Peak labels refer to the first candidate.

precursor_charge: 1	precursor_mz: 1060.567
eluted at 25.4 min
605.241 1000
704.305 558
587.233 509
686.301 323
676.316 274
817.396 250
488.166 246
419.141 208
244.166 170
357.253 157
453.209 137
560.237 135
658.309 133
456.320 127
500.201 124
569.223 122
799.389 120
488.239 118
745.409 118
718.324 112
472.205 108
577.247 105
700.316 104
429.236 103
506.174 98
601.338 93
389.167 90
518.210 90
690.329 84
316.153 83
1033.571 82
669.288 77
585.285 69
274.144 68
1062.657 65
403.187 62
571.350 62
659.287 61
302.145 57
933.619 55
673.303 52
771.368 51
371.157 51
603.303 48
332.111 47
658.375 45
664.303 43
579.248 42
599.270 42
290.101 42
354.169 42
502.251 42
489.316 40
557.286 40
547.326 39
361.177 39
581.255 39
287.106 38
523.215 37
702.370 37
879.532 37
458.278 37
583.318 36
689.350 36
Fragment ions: 244.166 = y_2 +PK | 357.253 = y_3 +L | 456.320 = y_4 +V | 571.350 = y_5 +D | 658.375 = y_6 +S | 745.409 = y_7 +S | 316.153 = b_3 +VSE | 403.187 = b_4 +S | 605.241 = b_6 +SD | 704.305 = b_7 +V | 817.396 = b_8 +L | 472.205 = b_5-H2O | 587.233 = b_6-H2O | 686.301 = b_7-H2O | 799.389 = b_8-H2O | 577.247 = a_6 | 676.316 = a_7 | 290.101 = SSD internal | 389.167 = SSDV internal | 419.141 = ESSD internal
Call: VSESSDVLPK - very strong, 99%
Modified residues: none
Bond coverage: 6 of 9
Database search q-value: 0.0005
Source protein: Keratin, type II cytoskeletal 8 (KRT8, P05787)
Residues: 474-483
Neutral mass: 1059.560 Da

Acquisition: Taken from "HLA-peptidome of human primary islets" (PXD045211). Sampled organism(s): Homo sapiens. The sample: material: pancreatic islets; clinical group: non-diabetic donor; treatment: none (untreated); extract: HLA class I-bound peptides (W6/32 immunoprecipitation). Peptides analyzed as is, no protease digest. Instrument: timsTOF SCP.